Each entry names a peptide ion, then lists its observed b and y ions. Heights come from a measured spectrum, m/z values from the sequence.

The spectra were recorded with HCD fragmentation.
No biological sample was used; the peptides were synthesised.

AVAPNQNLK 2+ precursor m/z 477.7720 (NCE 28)
mz 147.113 abund 78 "y1"
mz 171.113 abund 745 "b2"
mz 242.150 abund 214 "b3"
mz 260.197 abund 19 "y2"
mz 308.674 abund 8 "y5^2"
mz 357.201 abund 862 "y6^2"
mz 374.240 abund 34 "y3"
mz 392.719 abund 511 "y7^2"
mz 442.253 abund 12 "y8^2"
mz 453.246 abund 8 "b5"
mz 502.298 abund 53 "y4"
mz 616.341 abund 172 "y5"
mz 713.394 abund 999 "y6"
mz 784.431 abund 718 "y7"
mz 808.431 abund 15 "b8"
mz 883.500 abund 8 "y8"

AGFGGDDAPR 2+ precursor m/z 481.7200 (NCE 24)
mz 129.066 abund 48 "b2"
mz 175.119 abund 12 "y1"
mz 272.172 abund 74 "y2"
mz 276.134 abund 106 "b3"
mz 315.646 abund 6 "y6^2"
mz 333.156 abund 69 "b4"
mz 343.209 abund 97 "y3"
mz 344.156 abund 19 "y7^2"
mz 390.177 abund 17 "b5"
mz 417.691 abund 619 "y8^2"
mz 446.201 abund 106 "y9^2"
mz 458.236 abund 103 "y4"
mz 505.204 abund 15 "b6"
mz 573.263 abund 95 "y5"
mz 620.231 abund 12 "b7"
mz 630.284 abund 339 "y6"
mz 687.306 abund 999 "y7"
mz 691.268 abund 8 "b8"
mz 834.374 abund 81 "y8"
mz 891.396 abund 56 "y9"

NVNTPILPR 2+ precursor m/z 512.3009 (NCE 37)
mz 175.119 abund 80 "y1"
mz 214.119 abund 324 "b2"
mz 272.172 abund 275 "y2"
mz 298.200 abund 124 "y5^2"
mz 328.162 abund 92 "b3"
mz 348.724 abund 8 "y6^2"
mz 385.256 abund 159 "y3"
mz 498.340 abund 126 "y4"
mz 595.393 abund 999 "y5"
mz 696.440 abund 223 "y6"
mz 810.483 abund 859 "y7"
mz 909.552 abund 8 "y8"

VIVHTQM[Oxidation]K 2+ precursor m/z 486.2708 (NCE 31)
mz 147.113 abund 346 "y1"
mz 213.160 abund 999 "b2"
mz 330.660 abund 358 "y5^2"
mz 380.195 abund 579 "y6^2"
mz 523.254 abund 423 "y4"
mz 660.313 abund 617 "y5"
mz 759.382 abund 936 "y6"

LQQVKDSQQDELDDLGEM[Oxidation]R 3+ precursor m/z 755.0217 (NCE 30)
mz 242.150 abund 999 "b2"
mz 370.208 abund 352 "b3"
mz 508.218 abund 601 "y4"
mz 585.791 abund 252 "b10^2"
mz 621.302 abund 319 "y5"
mz 736.329 abund 462 "y6"
mz 851.356 abund 975 "y7"
mz 964.440 abund 449 "y8"
mz 1011.458 abund 313 "y17^2"
mz 1093.483 abund 249 "y9"

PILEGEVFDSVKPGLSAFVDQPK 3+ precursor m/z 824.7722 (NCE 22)
mz 147.113 abund 64 "y1"
mz 211.144 abund 550 "b2"
mz 244.166 abund 114 "y2"
mz 324.228 abund 208 "b3"
mz 372.224 abund 79 "y3"
mz 453.271 abund 254 "b4"
mz 510.292 abund 49 "b5"
mz 579.811 abund 158 "y11^2"
mz 586.320 abund 76 "y5"
mz 639.335 abund 156 "b6"
mz 643.859 abund 135 "y12^2"
mz 706.377 abund 78 "b13^2"
mz 736.909 abund 64 "y14^2"
mz 738.403 abund 172 "b7"
mz 794.422 abund 116 "y15^2"
mz 804.425 abund 86 "y7"
mz 867.957 abund 215 "y16^2"
mz 885.472 abund 115 "b8"
mz 891.457 abund 109 "y8"
mz 917.491 abund 98 "y17^2"
mz 982.012 abund 109 "y18^2"
mz 1010.523 abund 370 "y19^2"
mz 1075.044 abund 345 "y20^2"
mz 1131.586 abund 999 "y21^2"
mz 1158.615 abund 241 "y11"
mz 1188.128 abund 91 "y22^2"